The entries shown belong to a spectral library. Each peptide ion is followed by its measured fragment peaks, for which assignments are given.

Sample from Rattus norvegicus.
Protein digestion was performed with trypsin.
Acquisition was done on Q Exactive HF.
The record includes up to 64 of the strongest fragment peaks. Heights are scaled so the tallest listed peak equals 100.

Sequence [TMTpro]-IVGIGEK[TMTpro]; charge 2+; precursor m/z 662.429
110.071	5	?
120.081	1	?
156.077	2	?
173.150	2	?
175.119	1	?
179.170	1	?
230.170	13	?
232.177	3	?
233.180	6	?
305.214	17	tag ion
323.225	5	?
388.288	4	?
390.304	16	a1
418.298	38	b1
419.257	3	?
451.320	16	y1
489.372	2	a2
504.325	2	?
517.367	19	b2
522.357	4	?
549.338	7	?
574.388	16	b3
580.362	4	y2
606.341	3	?
621.426	1	?
637.384	28	y3
647.352	2	?
651.370	2	?
653.372	2	?
653.423	2	precursor-H2O^2
659.478	6	a4
687.472	17	b4
707.390	4	?
718.478	6	?
744.495	5	b5
746.419	2	?
750.471	6	y4
751.438	3	?
806.456	2	?
807.491	27	y5
815.531	9	?
845.541	1	a6
873.536	9	b6
888.545	1	y6-H2O
891.548	3	?
906.558	30	y6
912.583	2	?
930.542	1	?
962.542	1	?
967.556	2	?
1019.642	6	?
1091.678	4	?
1094.686	6	?
1122.676	14	?
1145.696	4	?
1150.716	6	?
1162.712	66	?
1168.730	75	?
1192.714	2	?
1323.849	100	precursor
1332.814	3	?
1405.854	2	?
1617.948	1	?
1829.100	4	?
Match probability: 99%

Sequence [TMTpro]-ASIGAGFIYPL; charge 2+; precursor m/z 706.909
110.071	7	?
120.081	94	immonium F
136.076	52	immonium Y
159.092	9	?
175.119	11	?
183.149	6	?
191.118	6	?
200.103	4	?
229.155	100	y2
230.170	8	?
233.128	4	YP-CO internal
261.123	5	YP internal
305.214	8	tag ion
317.198	4	?
323.224	4	?
348.257	9	a1
352.716	5	?
371.240	22	?
376.251	11	b1
381.227	6	?
383.214	8	?
388.287	5	?
392.218	10	y3
413.216	5	?
418.298	11	?
451.320	35	?
463.283	10	b2
531.383	16	?
548.372	5	a3
576.367	14	b3
583.392	6	?
602.314	6	?
633.389	17	b4
644.467	21	?
678.356	20	?
679.395	5	?
694.384	5	?
704.426	19	b5
741.394	5	?
761.447	83	b6
765.421	18	?
773.509	24	?
792.476	6	?
808.540	18	?
825.424	26	?
844.546	13	?
878.503	8	?
880.520	29	a7
908.515	81	b7
924.492	12	?
971.604	8	?
993.606	6	a8
1003.558	9	?
1021.600	26	b8
1037.578	4	?
1043.641	5	?
1074.592	6	?
1118.668	6	?
1145.630	4	?
1184.663	5	b9
1260.746	5	?
1311.847	7	?
1331.783	6	?
1957.010	4	?
Match probability: 99%

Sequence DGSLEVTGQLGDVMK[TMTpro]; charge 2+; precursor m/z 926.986
110.071	39	?
120.081	7	?
136.076	6	?
138.055	7	?
159.092	7	?
175.119	9	?
183.149	13	?
201.123	13	SL internal
211.144	6	?
230.170	22	?
233.180	6	?
240.134	7	?
242.077	16	b3-H2O
243.134	16	LE internal
260.088	31	b3
287.135	9	TGQ internal
305.215	20	tag ion
312.155	8	SLE-H2O internal
323.225	24	?
330.166	8	SLE internal
339.203	8	?
355.161	22	b4-H2O
371.120	6	?
373.172	10	b4
376.252	8	?
388.288	15	?
451.320	82	y1
474.219	7	a5
484.204	15	b5-H2O
502.214	28	b5
534.321	6	?
564.404	16	?
583.273	7	b6-H2O
601.283	10	b6
661.359	15	?
681.429	43	y3
690.411	28	?
702.331	6	b7
796.456	21	y4
818.469	10	?
835.386	9	?
853.477	100	y5
887.515	10	?
911.464	10	?
966.561	53	y6
1077.596	8	y7-NH3
1088.607	8	?
1094.621	10	y7
1151.642	48	y8
1162.711	69	?
1190.714	42	?
1252.691	45	y9
1351.759	12	y10
1388.816	6	?
1487.883	14	?
1615.941	35	?
1679.900	15	?
1696.838	15	?
1764.986	8	?
1792.984	30	?
1802.021	13	?
1851.958	10	?
1906.068	25	?
1915.111	8	?
Match probability: 99%

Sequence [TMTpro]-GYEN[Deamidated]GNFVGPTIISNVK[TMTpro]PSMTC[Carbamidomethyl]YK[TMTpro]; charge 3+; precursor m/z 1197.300
120.081	6	immonium F
138.055	12	?
168.066	5	?
186.076	4	?
204.087	10	?
230.170	15	?
233.180	6	?
238.119	5	?
274.093	4	?
305.215	14	tag ion
323.225	5	?
362.236	5	b1
388.288	9	?
451.320	18	y1
508.342	7	?
525.300	7	b2
572.314	6	?
605.394	6	?
614.384	6	y2
654.343	19	b3
672.354	6	?
733.453	6	SNVK[TMTpro] internal
769.368	46	b4
774.415	8	y3
826.389	7	b5
875.462	12	y4
934.508	6	?
940.433	18	b6
993.449	5	?
1006.503	7	y5
1030.452	5	?
1032.487	8	?
1059.507	8	a7
1087.501	35	b7
1093.536	7	y6
1140.601	9	?
1158.574	6	a8
1172.576	4	y7-H2O
1186.569	48	b8
1190.587	100	y7
1191.297	5	precursor-H2O^3
1214.742	8	?
1243.592	19	b9
1441.703	4	b11
1542.880	8	?
1554.777	5	b12
1622.891	33	y8
1667.856	4	b13
1689.954	7	?
1716.889	5	?
1721.955	7	y9
1788.841	6	?
1836.000	6	y10
1868.949	4	b15
1923.032	17	y11
2036.127	9	y12
2346.298	6	?
2399.303	38	?
2403.321	17	?
2820.527	11	?
2935.558	6	?
3414.758	9	?
3428.752	17	?
3433.766	22	?
Match probability: 99%

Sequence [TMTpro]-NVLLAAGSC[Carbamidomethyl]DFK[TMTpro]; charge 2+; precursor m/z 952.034
110.071	3	?
138.055	4	?
204.086	2	?
230.170	13	?
232.177	3	?
233.180	7	?
305.214	11	tag ion
323.225	4	?
348.257	2	?
388.288	4	?
391.263	3	a1
419.257	30	b1
420.241	2	?
451.320	22	y1
490.331	13	a2
518.326	36	b2
598.388	29	y2
603.415	6	a3
630.408	2	?
631.410	50	b3
713.415	8	y3
716.500	5	a4
743.492	2	?
744.494	47	b4
767.427	2	?
787.536	2	a5
815.531	37	b5
856.360	3	?
859.372	3	?
862.379	2	?
873.445	9	y4
886.568	21	b6
928.400	3	?
930.409	3	?
943.028	4	precursor-H2O^2
943.590	6	b7
960.478	10	y5
998.431	2	?
1002.447	2	?
1004.453	2	?
1017.499	34	y6
1030.622	5	b8
1088.537	32	y7
1141.565	2	y8-H2O
1159.574	37	y8
1224.603	3	?
1254.649	2	y9-H2O
1272.658	21	y9
1305.680	15	b10
1326.681	2	?
1385.743	16	y10
1424.752	2	a11
1452.747	5	b11
1484.810	6	y11
1598.854	5	?
1670.890	3	?
1673.896	4	?
1724.902	6	?
1728.920	9	?
1741.923	48	?
1745.936	13	?
1746.939	39	?
1886.032	5	?
1902.058	100	?
Match probability: 99%